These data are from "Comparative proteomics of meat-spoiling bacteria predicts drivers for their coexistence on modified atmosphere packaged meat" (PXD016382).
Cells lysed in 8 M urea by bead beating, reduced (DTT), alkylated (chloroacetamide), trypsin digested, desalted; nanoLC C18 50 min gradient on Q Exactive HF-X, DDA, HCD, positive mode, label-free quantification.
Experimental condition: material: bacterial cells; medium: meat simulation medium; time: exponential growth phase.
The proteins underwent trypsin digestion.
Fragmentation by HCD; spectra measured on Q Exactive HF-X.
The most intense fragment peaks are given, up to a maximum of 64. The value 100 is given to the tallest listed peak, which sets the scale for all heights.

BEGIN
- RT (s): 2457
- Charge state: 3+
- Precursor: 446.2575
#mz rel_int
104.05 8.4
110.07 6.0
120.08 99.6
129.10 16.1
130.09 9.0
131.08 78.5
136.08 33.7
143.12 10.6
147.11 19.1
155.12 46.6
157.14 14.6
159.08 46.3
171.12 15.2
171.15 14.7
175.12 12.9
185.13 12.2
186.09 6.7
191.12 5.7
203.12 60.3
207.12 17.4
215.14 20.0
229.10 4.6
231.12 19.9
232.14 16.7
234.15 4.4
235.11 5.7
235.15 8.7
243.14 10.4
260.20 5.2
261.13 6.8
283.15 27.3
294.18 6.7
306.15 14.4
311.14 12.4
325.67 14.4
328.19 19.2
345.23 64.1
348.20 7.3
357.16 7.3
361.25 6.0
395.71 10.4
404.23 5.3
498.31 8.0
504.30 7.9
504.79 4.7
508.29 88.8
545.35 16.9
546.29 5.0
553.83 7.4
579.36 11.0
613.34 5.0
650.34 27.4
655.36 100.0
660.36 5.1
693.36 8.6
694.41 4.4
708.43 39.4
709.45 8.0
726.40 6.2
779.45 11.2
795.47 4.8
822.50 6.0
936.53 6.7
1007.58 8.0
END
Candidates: {"VMVANNPLHTLK": "99%"}
PTMs: none
Elemental formula: C59H101N17O16S
Monoisotopic mass: 1335.7333 Da
Error: +13.0 ppm
Protein: Cytochrome d ubiquinol oxidase subunit II (cydB, A0AB35G054)
Protein positions: 279-290
Protein's organism: Leuconostoc gelidum
Observed mass: 1335.751 Da
Stretches of unproven order: V1-M2, N6-L8
Ions assigned:
mz,ion
104.05,imm M
110.07,imm H
129.10,y1-H2O
130.09,y1-NH3
147.11,y1
203.12,a2
231.12,b2
260.20,y2
361.25,y3
498.31,y4
504.30,y9(2+)
553.83,y10(2+)
822.50,y7
936.53,y8
1007.58,y9